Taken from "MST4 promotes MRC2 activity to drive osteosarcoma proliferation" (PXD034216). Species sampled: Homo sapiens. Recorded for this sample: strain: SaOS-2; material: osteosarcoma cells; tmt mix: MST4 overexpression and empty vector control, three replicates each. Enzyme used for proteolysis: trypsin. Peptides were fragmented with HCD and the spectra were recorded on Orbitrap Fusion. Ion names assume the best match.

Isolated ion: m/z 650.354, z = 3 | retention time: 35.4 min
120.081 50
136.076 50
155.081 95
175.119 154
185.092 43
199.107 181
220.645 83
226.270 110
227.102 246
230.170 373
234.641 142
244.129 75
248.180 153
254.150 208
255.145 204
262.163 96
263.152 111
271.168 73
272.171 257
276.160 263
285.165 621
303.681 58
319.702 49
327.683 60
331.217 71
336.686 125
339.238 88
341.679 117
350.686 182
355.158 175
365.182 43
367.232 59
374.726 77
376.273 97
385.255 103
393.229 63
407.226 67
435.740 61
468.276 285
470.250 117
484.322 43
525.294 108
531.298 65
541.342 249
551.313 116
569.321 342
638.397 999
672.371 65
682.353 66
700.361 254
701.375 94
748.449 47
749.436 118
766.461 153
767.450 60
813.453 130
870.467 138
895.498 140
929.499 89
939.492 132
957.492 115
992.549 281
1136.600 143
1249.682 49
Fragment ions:
155.081: PG internal
175.119: y1+
185.092: SP internal
199.107: PE-CO internal
227.102: PE internal
230.170: whole tag
234.641: b2++
254.150: PGV internal
255.145: y2-NH3+
272.171: y2+
276.160: b3-H2O++
285.165: b3++
319.702: y6++
331.217: b1+
341.679: b4-H2O++
350.686: b4++
355.158: PEQ internal
367.232: PGVI internal
385.255: y3+
407.226: b5++
435.740: b6++
468.276: b2+
470.250: b7-H2O++
484.322: y4+
541.342: y5+
551.313: b3-H2O+
569.321: b3+
638.397: y6+
672.371: a4+
682.353: b4-H2O+
700.361: b4+
749.436: y7-NH3+
766.461: y7+
813.453: b5+
870.467: b6+
895.498: y8+
929.499: a7+
939.492: b7-H2O+
957.492: b7+
992.549: y9+
1136.600: y11+
1249.682: y12+
Likeliest peptide: (tmt)-THTMLGSPEQPGVIPR (secure)
Modified residues: a TMT 6/10/11-plex tag on the N-terminus
Formula: C82[13C]4H142N23[15N]O25S
Calculated monoisotopic mass: 1948.0403 Da
Bonds covered: 15 of 15
Protein match: Kinesin-like protein KIF22 (KIF22, Q14807)
Protein positions: 134-149
Organism: Homo sapiens
Precursor neutral mass: 1948.040 Da
Residues whose order the peaks leave open: none